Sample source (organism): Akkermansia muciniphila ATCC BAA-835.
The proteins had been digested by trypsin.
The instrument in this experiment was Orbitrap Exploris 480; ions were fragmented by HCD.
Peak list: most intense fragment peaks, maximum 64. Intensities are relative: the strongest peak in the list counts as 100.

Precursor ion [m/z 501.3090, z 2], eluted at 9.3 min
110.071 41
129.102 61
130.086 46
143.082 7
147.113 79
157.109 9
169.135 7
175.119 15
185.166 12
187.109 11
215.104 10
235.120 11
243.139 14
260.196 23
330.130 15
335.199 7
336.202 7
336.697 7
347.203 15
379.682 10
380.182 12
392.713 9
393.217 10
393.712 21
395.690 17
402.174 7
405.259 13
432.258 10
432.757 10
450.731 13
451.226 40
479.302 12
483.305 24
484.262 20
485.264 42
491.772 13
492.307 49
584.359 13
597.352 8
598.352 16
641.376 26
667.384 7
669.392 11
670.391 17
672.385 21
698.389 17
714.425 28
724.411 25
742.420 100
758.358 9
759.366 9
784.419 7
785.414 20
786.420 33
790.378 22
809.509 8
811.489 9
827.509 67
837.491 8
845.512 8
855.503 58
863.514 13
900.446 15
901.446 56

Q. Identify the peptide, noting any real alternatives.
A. {"RQVVTGTIK": "99%"}

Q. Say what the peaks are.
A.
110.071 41 ?
129.102 61 y1-H2O
130.086 46 y1-NH3
143.082 7 ?
147.113 79 y1
157.109 9 ?
169.135 7 ?
175.119 15 ?
185.166 12 ?
187.109 11 ?
215.104 10 ?
235.120 11 ?
243.139 14 ?
260.196 23 y2
330.130 15 ?
335.199 7 ?
336.202 7 ?
336.697 7 ?
347.203 15 ?
379.682 10 ?
380.182 12 ?
392.713 9 ?
393.217 10 ?
393.712 21 ?
395.690 17 ?
402.174 7 ?
405.259 13 ?
432.258 10 ?
432.757 10 ?
450.731 13 ?
451.226 40 ?
479.302 12 ?
483.305 24 b4
484.262 20 ?
485.264 42 ?
491.772 13 ?
492.307 49 p-H2O(2+)
584.359 13 b5
597.352 8 ?
598.352 16 ?
641.376 26 b6
667.384 7 ?
669.392 11 ?
670.391 17 ?
672.385 21 ?
698.389 17 ?
714.425 28 a7
724.411 25 b7-H2O
742.420 100 b7
758.358 9 ?
759.366 9 ?
784.419 7 ?
785.414 20 ?
786.420 33 ?
790.378 22 ?
809.509 8 ?
811.489 9 ?
827.509 67 y8-H2O
837.491 8 b8-H2O
845.512 8 y8
855.503 58 b8
863.514 13 ?
900.446 15 ?
901.446 56 ?

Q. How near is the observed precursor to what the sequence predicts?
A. That is an error of +0.5 ppm, since the calculated m/z is 501.3087.

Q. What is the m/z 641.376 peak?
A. The peak at m/z 641.376 is b6: the first 6 residues (RQVVTG), charge 1+.

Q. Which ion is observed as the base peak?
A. The peak at m/z 742.420 is the ion b7, which here means the first 7 residues (RQVVTGT), charge 1+.

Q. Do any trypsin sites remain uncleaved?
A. 1, namely after R1.